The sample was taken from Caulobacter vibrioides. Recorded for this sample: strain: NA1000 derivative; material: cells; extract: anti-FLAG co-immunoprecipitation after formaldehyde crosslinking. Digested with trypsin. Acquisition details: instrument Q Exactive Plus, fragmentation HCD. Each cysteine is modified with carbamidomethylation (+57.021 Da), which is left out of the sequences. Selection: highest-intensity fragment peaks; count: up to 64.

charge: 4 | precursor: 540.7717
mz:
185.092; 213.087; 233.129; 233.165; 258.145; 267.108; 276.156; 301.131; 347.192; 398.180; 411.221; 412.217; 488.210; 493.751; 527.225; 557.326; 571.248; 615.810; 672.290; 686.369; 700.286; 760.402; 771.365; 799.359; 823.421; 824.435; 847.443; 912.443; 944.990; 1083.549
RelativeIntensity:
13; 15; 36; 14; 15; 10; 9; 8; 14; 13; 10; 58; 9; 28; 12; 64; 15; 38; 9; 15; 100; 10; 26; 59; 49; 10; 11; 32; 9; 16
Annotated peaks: y2 +EK = 276.156; y3 +A = 347.192; y5 +PL = 557.326; y6 +E = 686.369; y7 +H = 823.421; y7^2 = 412.217; y8^2 +Y = 493.751; y9 +P = 1083.549; y10^2 +F = 615.810; y2-18 = 258.145; b2-18 = 213.087; b5-18 = 571.248; b6-18 = 700.286; b7-18 = 799.359; b8-18 = 912.443; int(HE) = 267.108; int(YH) = 301.131; int(PYH) = 398.180; int(EPLA) = 411.221; int(SDRE) = 488.210; int(PYHE) = 527.225
Interpretation: ETSDREVIFPYHEPLAEK
How sure: fairly high
Chemical formula: C97H146N24O32
Precursor error: +1.9 ppm
Bond coverage: 8 of 17
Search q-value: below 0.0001
From protein: D-xylonate dehydratase (xylD, Q9A9Z2)
Organism: Caulobacter vibrioides
Precursor neutral mass: 2159.058 Da